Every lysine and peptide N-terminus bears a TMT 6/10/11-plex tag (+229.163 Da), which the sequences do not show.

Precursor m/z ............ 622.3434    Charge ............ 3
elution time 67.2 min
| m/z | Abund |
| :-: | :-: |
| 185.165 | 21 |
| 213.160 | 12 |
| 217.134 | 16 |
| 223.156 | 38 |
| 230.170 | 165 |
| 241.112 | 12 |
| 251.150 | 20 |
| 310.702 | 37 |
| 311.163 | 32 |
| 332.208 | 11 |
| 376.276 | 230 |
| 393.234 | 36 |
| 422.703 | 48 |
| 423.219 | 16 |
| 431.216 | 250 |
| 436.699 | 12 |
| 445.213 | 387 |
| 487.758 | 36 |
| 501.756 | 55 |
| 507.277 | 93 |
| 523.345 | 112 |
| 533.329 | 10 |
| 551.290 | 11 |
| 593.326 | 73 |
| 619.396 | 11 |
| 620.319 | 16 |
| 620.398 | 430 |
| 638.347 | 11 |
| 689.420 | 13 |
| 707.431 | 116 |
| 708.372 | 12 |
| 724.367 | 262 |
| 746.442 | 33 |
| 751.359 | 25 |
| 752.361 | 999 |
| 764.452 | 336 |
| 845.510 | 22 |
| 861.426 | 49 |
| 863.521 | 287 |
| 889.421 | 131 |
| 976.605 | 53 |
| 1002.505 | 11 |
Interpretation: YNNMHIVGSPFK
How sure: 0.99
Mods: only the fixed ones
Error: +0.7 ppm
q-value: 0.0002
Measured neutral mass: 1864.008 Da
Fragment ions: int(IV-CO) (185.165), int(IV) (213.160), int(HI-CO) (223.156), whole tag (230.170), int(HI) (251.150), y3++ (310.702), y1 (376.276), b1 (393.234), b5-NH3++ (436.699), b5++ (445.213), b6++ (501.756), b2 (507.277), y2 (523.345), b7++ (551.290), a3 (593.326), y3 (620.398), y4-H2O (689.420), y4 (707.431), a4 (724.367), y5-H2O (746.442), b4 (752.361), y5 (764.452), y6-H2O (845.510), a5 (861.426), y6 (863.521), b5 (889.421), y7 (976.605), b6 (1002.505)

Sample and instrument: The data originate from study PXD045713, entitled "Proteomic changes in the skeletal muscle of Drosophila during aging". Material from Drosophila melanogaster was analysed. Experimental condition: run type: fraction series; strain: w1118; material: thorax (skeletal muscle), male; mixed conditions: age 1 week and 8 weeks; fraction: 8. Digestion: trypsin. Which instrument and fragmentation? Orbitrap Fusion and HCD.